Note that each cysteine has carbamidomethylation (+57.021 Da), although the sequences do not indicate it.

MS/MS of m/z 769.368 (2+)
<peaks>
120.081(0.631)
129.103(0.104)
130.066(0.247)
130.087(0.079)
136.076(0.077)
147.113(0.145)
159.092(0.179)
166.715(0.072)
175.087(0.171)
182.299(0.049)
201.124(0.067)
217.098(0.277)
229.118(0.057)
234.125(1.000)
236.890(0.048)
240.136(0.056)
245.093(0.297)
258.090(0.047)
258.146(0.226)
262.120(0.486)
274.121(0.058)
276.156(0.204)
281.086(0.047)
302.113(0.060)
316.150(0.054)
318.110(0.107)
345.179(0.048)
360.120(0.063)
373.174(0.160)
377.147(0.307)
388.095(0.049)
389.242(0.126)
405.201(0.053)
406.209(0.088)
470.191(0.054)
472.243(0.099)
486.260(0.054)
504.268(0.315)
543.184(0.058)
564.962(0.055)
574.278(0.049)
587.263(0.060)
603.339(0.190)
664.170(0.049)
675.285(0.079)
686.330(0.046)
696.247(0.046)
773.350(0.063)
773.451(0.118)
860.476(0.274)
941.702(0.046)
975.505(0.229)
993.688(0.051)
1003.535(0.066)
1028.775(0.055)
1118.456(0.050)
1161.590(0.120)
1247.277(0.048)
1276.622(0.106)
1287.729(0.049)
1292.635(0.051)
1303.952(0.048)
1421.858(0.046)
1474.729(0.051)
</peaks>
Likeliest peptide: NFDWDSGLVDIEK
ID confidence: 99%
Modified residues: none
Cleavages seen: 10 of 12
Protein: Synaptopodin-2 (SYNPO2, Q9UMS6)
Protein positions: 461-473
Stretches of unproven order: N1-F2, G7-L8
Ions assigned: y1 (147.113); y2 (276.156); y3 (389.242); y4 (504.268); y5 (603.339); y7 (773.451); y8 (860.476); y9 (975.505); y10 (1161.590); y11 (1276.622); b2 (262.120); b3 (377.147); y1-18 (129.103); y1-17 (130.087); y2-18 (258.146); y4-18 (486.260); b2-17 (245.093); b3-17 (360.120); a2 (234.125); internal-DI-28 (201.124); internal-DI (229.118); internal-DW-28 (274.121); internal-DW (302.113); internal-DSGL (373.174); imm(F) (120.081); imm(W) (159.092)

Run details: Sample source (organism): Homo sapiens. Recorded for this sample: clinical group: histologically normal; time: adult; material: liver; extract: basic reversed-phase peptide fractionation; method: basic reversed-phase fractionation, LTQ Orbitrap Velos; fraction: 02. The spectra were recorded with HCD fragmentation.